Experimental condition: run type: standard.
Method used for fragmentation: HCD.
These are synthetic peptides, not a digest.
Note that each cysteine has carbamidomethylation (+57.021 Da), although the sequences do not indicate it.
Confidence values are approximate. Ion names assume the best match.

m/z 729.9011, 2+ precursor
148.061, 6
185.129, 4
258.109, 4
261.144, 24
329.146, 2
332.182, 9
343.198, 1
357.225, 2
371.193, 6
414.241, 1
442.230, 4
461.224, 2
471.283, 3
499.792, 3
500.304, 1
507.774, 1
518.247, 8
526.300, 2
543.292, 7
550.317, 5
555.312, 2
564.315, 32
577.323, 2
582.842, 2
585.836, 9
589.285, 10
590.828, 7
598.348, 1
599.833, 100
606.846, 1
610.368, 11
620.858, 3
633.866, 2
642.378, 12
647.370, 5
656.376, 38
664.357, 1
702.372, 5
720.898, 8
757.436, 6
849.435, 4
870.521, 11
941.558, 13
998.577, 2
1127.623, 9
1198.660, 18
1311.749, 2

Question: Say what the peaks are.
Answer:
y1	148.061
y2	261.144
y3	332.182
y4	461.224
y5	518.247
y6	589.285
y7	702.372
y8	849.435
b3	357.225
b6	610.368
b7	757.436
b8	870.521
b9	941.558
b9²⁺	471.283
b10	998.577
b10²⁺	499.792
b11	1127.623
b11²⁺	564.315
b12	1198.660
b12²⁺	599.833
b13	1311.749
b13²⁺	656.376
y13-H2O²⁺	664.357
b11-H2O²⁺	555.312
b12-H2O²⁺	590.828
b13-H2O²⁺	647.370
precursor-H2O²⁺	720.898
LA internal	185.129
AGE internal	258.109
AGEA internal	329.146
LAGE internal	371.193

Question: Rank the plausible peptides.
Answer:
* LSRGPVFLAGEALE [firm]

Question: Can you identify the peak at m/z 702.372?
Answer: The ion observed at m/z 702.372 is y7. It represents the last 7 residues (LAGEALE), charge 1+.

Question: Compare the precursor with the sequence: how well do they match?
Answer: Taking 729.9012 as the calculated m/z, the error equals -0.1 ppm.

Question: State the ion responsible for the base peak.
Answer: The ion b12²⁺ gives the peak at m/z 599.833; it corresponds to the first 12 residues (LSRGPVFLAGEA), charge 2+.